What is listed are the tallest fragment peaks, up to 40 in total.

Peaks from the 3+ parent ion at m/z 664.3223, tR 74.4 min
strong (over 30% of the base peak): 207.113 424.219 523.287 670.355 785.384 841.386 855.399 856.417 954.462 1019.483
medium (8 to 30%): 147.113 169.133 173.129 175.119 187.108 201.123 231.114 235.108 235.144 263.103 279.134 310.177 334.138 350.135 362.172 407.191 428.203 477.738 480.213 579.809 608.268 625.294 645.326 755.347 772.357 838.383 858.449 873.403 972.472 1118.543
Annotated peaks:
ion	m/z
y1 +K	147.113
y2 +Y	310.177
y3 +N	424.219
y4 +V	523.287
y5 +F	670.355
y6 +D	785.384
y7 +A	856.417
y8 +Y	1019.483
y9 +V	1118.543
b7	625.294
b8 +F	772.357
b9 +T	873.403
b10 +V	972.472
y3-NH3	407.191
b5-NH3	480.213
b7-NH3	608.268
b9-H2O	855.399
b10-H2O	954.462
int TV-CO	173.129
int TV	201.123
int YA-CO	207.113
int YA	235.108
int DF	263.103
int ADF	334.138
int YAD	350.135
int DFV	362.172
Proposed peptides:
1. NGPVEGAFTVYADFVNYK, very high
Mods: none; Elemental formula: C93H131N21O28; Mass error: -1.1 ppm; Matched intensity: 79%; Bonds covered: 11 of 17; Protein: Peptidase C1A papain C-terminal domain-containing protein (PSYICH_LOCUS7939, A0A9P0G9G2); Location: 249-266; Measured neutral mass: 1989.945 Da; Order taken from the database: N1-A7

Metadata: Source organism: Psylliodes chrysocephalus. Sample details: material: whole body, adult females (pool of 4). The protease used was trypsin. Data were collected with HCD fragmentation on Q Exactive.